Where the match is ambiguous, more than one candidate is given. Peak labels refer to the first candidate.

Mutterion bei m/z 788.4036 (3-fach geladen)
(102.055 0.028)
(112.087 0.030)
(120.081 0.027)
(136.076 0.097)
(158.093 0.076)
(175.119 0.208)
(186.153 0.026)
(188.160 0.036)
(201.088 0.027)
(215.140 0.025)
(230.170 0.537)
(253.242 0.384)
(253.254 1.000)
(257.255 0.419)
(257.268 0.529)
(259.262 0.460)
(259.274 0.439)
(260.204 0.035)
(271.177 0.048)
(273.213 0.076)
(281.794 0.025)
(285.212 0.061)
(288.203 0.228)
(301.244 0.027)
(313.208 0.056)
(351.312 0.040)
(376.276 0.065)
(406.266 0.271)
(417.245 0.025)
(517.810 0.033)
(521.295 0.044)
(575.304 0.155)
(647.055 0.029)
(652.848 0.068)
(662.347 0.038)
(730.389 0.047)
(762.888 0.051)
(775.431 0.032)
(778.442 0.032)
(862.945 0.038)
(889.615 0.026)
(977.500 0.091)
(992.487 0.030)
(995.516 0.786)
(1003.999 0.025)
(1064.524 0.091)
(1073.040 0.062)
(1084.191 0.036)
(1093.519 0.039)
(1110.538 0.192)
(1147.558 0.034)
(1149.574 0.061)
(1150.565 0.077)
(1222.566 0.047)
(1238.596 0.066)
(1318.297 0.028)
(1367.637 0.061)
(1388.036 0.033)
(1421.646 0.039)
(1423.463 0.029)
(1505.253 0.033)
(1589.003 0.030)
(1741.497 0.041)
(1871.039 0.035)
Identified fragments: y1 +R at 175.119, y2 +L at 288.203, y3 +E at 417.245, y6 +SSA at 662.347, y7 +I at 775.431, y9 +GY at 995.516, y10 +N[+0.9840] at 1110.538, y11 +Q at 1238.596, y12 +E at 1367.637, y13++ +K[+229.1629] at 862.945, y1-NH3 at 158.093, y2-NH3 at 271.177, y9-H2O at 977.500, y10-NH3 at 1093.519, b3-CH4SO at 575.304, int DK[+229.1629]EQ at 730.389, imm E at 102.055, imm R-NH3 at 112.087, imm F at 120.081, imm Y at 136.076, intact tag at 230.170
Likeliest peptide: [+229.1629]-M[+15.9949]FDK[+229.1629]EQN[+0.9840]GYISSAELR
Est. probability: 99%
Other possibilities: none
Modified residues: a TMT 6/10/11-plex tag on the N-terminus, oxidation on M1, a TMT 6/10/11-plex tag on K4 and deamidation on N7
Molecular formula: C97[13C]8H165N23[15N]2O34S
Theoretical neutral mass: 2362.1881 Da
Mass error: +0.4 ppm
Backbone bonds with an ion: 10 of 15
Protein match: Sulfhydryl light chain (MGAL_10B060016, A0A8B6FY03)
Position in protein: 92-107
Protein's organism: Mytilus galloprovincialis
Neutral mass: 2362.189 Da
Order not shown by the fragments: M1-D3, G8-Y9, S11-A13

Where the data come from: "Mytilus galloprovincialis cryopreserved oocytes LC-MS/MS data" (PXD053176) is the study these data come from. The sample was sourced from Mytilus galloprovincialis. Sample details: material: oocytes; multiplexed conditions: seawater control, DMSO 1.5 M, ethylene glycol 1.5 M, each cryoprotectant with flash freezing or monitored slow freezing; fraction: 4. The proteins underwent trypsin digestion. Spectra from LTQ Orbitrap Elite.